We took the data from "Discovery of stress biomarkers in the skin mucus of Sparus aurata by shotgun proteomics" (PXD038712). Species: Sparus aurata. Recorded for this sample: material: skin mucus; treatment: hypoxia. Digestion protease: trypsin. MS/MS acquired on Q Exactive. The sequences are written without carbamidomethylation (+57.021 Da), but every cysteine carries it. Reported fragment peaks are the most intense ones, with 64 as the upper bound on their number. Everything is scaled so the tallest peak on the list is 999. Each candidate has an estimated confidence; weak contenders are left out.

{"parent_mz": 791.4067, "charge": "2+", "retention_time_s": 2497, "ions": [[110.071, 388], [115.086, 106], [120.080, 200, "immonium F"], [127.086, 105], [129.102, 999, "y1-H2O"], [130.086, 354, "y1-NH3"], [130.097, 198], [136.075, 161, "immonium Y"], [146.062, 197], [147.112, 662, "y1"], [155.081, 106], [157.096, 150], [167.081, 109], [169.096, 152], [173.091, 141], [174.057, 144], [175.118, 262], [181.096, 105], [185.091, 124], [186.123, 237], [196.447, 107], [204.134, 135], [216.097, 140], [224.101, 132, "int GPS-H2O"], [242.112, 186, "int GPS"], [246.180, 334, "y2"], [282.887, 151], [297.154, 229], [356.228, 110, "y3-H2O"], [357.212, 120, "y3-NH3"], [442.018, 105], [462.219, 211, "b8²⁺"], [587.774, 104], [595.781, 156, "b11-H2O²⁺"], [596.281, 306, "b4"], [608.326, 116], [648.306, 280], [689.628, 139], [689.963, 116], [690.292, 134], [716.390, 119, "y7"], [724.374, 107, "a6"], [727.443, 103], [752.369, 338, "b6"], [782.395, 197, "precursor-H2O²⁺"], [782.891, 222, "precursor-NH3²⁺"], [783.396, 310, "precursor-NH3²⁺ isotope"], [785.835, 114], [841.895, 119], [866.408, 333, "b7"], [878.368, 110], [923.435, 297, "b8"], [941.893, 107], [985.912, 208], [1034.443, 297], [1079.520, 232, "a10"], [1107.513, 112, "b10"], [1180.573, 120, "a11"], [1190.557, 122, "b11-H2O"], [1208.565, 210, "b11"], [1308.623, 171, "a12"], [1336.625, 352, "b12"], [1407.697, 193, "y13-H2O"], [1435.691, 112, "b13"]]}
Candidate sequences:
1) RFYEGVNGPSTQVK	0.99
Monoisotopic mass: 1580.7947 Da
Intensity explained: 58%
From protein: Eukaryotic translation elongation factor 1 delta a (guanine nucleotide exchange protein) (eef1da, A0A671VK19)
Measured neutral mass: 1580.799 Da
Order not shown by the fragments: R1-E4, G5-V6, P9-S10